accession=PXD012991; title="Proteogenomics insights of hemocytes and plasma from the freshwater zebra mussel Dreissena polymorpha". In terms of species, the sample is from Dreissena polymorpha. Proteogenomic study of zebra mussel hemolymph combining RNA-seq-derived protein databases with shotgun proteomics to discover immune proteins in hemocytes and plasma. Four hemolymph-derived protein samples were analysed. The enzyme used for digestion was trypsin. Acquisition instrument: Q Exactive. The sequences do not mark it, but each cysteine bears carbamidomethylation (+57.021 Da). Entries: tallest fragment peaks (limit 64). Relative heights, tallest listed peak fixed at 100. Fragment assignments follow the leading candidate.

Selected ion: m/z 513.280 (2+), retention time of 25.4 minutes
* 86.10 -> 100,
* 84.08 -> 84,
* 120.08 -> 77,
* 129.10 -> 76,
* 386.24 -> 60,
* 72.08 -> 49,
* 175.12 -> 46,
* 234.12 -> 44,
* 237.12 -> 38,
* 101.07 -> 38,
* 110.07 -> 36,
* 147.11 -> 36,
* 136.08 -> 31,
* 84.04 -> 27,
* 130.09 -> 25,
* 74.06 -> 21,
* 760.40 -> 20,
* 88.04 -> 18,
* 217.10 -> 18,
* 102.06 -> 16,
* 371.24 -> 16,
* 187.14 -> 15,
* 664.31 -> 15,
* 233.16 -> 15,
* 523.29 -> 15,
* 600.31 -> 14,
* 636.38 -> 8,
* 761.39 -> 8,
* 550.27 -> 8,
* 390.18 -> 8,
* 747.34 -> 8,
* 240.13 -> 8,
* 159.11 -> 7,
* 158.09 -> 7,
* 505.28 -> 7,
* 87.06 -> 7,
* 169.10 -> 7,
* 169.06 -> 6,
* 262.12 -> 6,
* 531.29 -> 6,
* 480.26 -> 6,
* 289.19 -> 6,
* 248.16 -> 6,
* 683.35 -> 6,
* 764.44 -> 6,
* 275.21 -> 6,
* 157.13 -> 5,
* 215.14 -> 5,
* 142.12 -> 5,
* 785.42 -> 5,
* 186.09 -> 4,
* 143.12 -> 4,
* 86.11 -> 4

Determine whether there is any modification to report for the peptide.
None.

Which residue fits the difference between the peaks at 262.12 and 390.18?
The separation is 128.06, consistent with glutamine (Q) at residue mass 128.06.

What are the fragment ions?
147.11 y1, 289.19 y3, 386.24 y4, 523.29 y5, 636.38 y6, 764.44 y7, 262.12 b2, 390.18 b3, 129.10 y1-H2O, 130.09 y1-NH3, 87.06 a1, 234.12 a2, 240.13 int. PAA, 84.04 immonium Q-NH3, 84.08 immonium K-NH3, 86.10 immonium L/I, 101.07 immonium Q, 110.07 immonium H, 120.08 immonium F

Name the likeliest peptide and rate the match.
NFQIHPAAK
Est. probability: 99%
Runners-up: none found

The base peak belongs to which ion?
m/z 86.10 is immonium L/I: the immonium ion of leucine or isoleucine.

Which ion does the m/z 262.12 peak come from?
At m/z 262.12 the ion is b2, which denotes the first 2 residues (NF), charge 1+.